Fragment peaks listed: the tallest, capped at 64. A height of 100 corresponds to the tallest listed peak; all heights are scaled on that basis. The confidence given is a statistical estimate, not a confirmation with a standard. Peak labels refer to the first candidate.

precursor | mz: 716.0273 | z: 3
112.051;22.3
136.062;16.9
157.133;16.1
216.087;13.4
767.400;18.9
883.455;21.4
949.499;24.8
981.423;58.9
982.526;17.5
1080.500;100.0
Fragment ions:
981.42: y(8)
1080.50: y(9) +V
767.40: b(8)
883.46: y(8)-98
982.53: y(9)-98
949.50: b(10)-18
157.13: a(2)
Rank 1: LAGDAPLEVTVVDELNS[Phospho]PVK 60%; something else 40%
Precursor neutral mass: 2145.060 Da

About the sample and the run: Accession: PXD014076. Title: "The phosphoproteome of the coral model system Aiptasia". The material is from Exaiptasia diaphana. Experimental condition: material: whole anemones; extract: TiO2 phosphopeptide enrichment after high pH fractionation. Protease for the digest: trypsin. Where isotope peaks gave a fragment's charge, it was converted to its singly charged m/z.